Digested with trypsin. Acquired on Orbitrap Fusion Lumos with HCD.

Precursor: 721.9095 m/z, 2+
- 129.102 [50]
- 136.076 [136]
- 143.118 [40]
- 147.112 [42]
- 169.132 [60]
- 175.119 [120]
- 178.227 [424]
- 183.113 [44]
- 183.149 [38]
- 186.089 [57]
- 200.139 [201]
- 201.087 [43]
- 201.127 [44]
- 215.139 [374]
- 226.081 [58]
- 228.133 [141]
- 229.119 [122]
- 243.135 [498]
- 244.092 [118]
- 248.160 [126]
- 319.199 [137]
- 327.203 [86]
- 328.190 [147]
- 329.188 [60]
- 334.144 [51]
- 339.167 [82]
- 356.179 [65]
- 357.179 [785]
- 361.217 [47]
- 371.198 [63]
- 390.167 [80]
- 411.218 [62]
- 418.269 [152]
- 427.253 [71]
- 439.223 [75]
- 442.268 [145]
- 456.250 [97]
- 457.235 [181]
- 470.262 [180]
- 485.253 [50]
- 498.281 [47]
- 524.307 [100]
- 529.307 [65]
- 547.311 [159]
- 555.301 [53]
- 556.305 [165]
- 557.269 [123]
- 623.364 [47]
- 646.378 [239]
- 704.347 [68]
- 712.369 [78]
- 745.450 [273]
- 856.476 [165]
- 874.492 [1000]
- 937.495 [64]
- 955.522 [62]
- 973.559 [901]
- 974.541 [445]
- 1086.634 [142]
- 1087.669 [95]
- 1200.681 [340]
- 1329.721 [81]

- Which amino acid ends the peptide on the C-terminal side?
  Lysine, K.

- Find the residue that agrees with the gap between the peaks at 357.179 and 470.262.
  The gap is 113.083, which matches leucine or isoleucine (L/I), residue mass 113.084.

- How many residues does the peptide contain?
  13 residues in total.

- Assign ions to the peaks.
  y1 +K (147.11) | y2 +T (248.16) | y3 +A (319.20) | y4 +V (418.27) | y5 +E (547.31) | y6 +V (646.38) | y7 +V (745.45) | y8 +E (874.49) | y9 +V (973.56) | y10 +L (1086.63) | y11 +N (1200.68) | y12 +E (1329.72) | b2 +IE (243.14) | b3 +N (357.18) | b4 +L (470.26) | y1-H2O (129.10) | y5-H2O (529.31) | y8-H2O (856.48) | b3-H2O (339.17) | a2 (215.14) | a3 (329.19) | a4 (442.27) | NL-CO internal (200.14) | EN-H2O internal (226.08) | NL internal (228.13) | VE internal (229.12) | EN internal (244.09) | NLV internal (327.20) | VEV internal (328.19) | VEVV internal (427.25) | ENLV internal (456.25)

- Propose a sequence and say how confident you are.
  IENLVEVVEVATK
Estimated probability: 99%

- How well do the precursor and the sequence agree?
  With a calculated m/z of 721.9087, the error comes to +1.1 ppm.

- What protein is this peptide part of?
  Uncharacterized protein (I4F81_000303, A0ACC3BJE9, Pyropia yezoensis), residues 431 to 443.